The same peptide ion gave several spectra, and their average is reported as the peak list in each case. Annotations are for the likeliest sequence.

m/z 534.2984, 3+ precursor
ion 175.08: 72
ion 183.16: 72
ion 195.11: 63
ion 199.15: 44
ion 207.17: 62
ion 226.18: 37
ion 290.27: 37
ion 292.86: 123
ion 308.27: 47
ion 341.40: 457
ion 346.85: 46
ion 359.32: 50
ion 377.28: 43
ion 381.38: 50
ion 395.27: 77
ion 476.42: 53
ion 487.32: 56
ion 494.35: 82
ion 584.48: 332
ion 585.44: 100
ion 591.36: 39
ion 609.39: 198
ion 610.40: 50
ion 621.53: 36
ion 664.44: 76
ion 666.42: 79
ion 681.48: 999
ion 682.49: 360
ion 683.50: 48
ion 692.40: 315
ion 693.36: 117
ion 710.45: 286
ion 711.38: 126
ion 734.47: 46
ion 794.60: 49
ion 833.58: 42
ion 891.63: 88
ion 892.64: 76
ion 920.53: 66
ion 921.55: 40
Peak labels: 175.08 [y(1)]; 195.11 [b(2)]; 290.27 [b(3)-H2O]; 292.86 [y(5) 2+]; 308.27 [b(3)]; 341.40 [y(6) 2+ or y(3)-H2O]; 346.85 [b(7)-H2O 2+]; 359.32 [y(3)]; 377.28 [b(4)-H2O]; 395.27 [b(4)]; 476.42 [b(5)-H2O]; 487.32 [y(4)]; 494.35 [b(5)]; 584.48 [y(5)]; 585.44 [y(5) isotope]; 591.36 [b(6)-H2O]; 609.39 [b(6)]; 610.40 [b(6) isotope]; 664.44 [y(6)-NH3]; 681.48 [y(6)]; 682.49 [y(6) isotope]; 692.40 [b(7)-H2O]; 693.36 [b(7)-H2O isotope]; 710.45 [b(7)]; 711.38 [b(7) isotope]; 794.60 [y(7)]; 891.63 [y(8)]; 920.53 [b(9)]; 921.55 [b(9) isotope]
Candidate: HGLSVDTPLPPQIAR - 99%
Modified residues: none
Elemental formula: C71H117N21O21
Cleavages seen: 12 of 14
Order not shown by the fragments: H1-G2, I13-A14

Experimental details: The sample under study is from Zea mays. Fragmentation was carried out by HCD. The fragment scans are low resolution (about ±0.5 m/z).